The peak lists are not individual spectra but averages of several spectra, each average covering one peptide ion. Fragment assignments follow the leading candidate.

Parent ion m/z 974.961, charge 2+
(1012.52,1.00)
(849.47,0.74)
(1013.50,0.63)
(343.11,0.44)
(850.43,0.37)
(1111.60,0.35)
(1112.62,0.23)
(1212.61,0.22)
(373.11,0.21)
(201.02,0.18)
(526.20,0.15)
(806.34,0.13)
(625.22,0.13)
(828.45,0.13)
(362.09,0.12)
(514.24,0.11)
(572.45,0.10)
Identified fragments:
373.11  y3 +LIK
849.47  y9
1012.52  y10 +Y
1111.60  y11 +V
1212.61  y12 +T
343.11  b3-H2O
850.43  y9 13C
1013.50  y10 13C
1112.62  y11 13C
Best hit: NVM[+15.9949]DM[+15.9949]NTVYGGFAGSLIK (good)
Modified residues: oxidation on M3 and oxidation on M5 | Calculated mass: 1947.9070 Da | Matched intensity: 80% | Backbone bonds with an ion: 5 of 17 | Order taken from the database: N1-N6, G10-S15, L16-K18

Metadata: The sample was obtained from Zea mays. Fragmented by HCD. MS2 resolution: low (0.5 m/z tolerance).